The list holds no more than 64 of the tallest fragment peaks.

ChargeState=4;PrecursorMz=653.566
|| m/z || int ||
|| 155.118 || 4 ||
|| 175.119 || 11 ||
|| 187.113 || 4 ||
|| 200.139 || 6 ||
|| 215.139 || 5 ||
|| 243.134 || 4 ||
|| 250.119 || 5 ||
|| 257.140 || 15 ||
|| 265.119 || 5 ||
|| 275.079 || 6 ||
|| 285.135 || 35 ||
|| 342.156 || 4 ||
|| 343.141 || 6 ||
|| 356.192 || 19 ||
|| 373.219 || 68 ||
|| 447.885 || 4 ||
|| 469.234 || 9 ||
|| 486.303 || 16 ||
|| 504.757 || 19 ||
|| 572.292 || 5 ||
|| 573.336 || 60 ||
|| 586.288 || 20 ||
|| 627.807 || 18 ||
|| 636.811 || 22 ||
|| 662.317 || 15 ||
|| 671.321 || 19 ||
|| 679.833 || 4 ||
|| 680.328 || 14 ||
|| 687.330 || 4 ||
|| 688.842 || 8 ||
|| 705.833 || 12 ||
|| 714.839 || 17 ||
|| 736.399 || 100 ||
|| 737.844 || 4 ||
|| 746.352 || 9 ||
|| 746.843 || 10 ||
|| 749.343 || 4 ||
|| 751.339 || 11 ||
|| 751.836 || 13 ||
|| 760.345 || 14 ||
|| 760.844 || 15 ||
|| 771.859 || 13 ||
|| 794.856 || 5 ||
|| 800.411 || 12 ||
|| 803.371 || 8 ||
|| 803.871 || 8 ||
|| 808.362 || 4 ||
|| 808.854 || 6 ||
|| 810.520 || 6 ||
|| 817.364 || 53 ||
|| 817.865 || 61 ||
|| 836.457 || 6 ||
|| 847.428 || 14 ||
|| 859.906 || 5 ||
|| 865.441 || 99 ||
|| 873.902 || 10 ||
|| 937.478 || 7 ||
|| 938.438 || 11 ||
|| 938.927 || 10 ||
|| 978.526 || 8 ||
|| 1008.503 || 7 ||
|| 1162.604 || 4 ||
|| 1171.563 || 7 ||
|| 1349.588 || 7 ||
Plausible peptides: {"HFGPTFIHAYTSC[Carbamidomethyl]NIEYSIPTR": "99%"}
Calculated mass: 2610.2325 Da; Backbone bonds with an ion: 17 of 21; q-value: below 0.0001; Protein match: Ferredoxin oxidoreductase beta subunit (forB2, O67230); Protein's organism: Aquifex aeolicus; Precursor neutral mass: 2610.235 Da; Residues whose order the peaks leave open: H1-F2, P4-F6, P20-T21
Fragment assignments: 175.119 = y1, 187.113 = y3 2+, 215.139 = internal-IE-CO, 243.134 = internal-IE, 257.140 = a2, 265.119 = internal-YT, 275.079 = internal-C[Carbamidomethyl]N, 285.135 = b2, 342.156 = b3, 356.192 = y3-NH3, 373.219 = y3, 469.234 = b8 2+, 486.303 = y4, 504.757 = b9 2+, 573.336 = y5, 586.288 = b10 2+, 627.807 = b11-H2O 2+, 636.811 = b11 2+, 671.321 = b12-H2O 2+, 680.328 = b12 2+, 687.330 = b6, 736.399 = y6, 751.339 = b13-H2O 2+, 751.836 = b13-H2O 2+ M+1, 760.345 = b13 2+, 760.844 = b13 2+ M+1, 800.411 = b7, 808.362 = b14-H2O 2+, 808.854 = b14-NH3 2+, 817.364 = b14 2+, 817.865 = b14 2+ M+1, 847.428 = y7-H2O, 865.441 = y7, 873.902 = b15 2+, 937.478 = b8, 938.438 = b16 2+, 978.526 = y8, 1008.503 = b9, 1171.563 = b10

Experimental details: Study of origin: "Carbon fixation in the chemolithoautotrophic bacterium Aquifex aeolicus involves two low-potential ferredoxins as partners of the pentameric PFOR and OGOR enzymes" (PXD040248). Derived from Aquifex aeolicus. Recorded for this sample: strain: VF5; material: cells; medium: SME mineral medium with H2/CO2 and thiosulfate; time: late exponential phase; extract: soluble fraction. Protease: trypsin. Peptides were fragmented with HCD and the spectra were recorded on Q Exactive.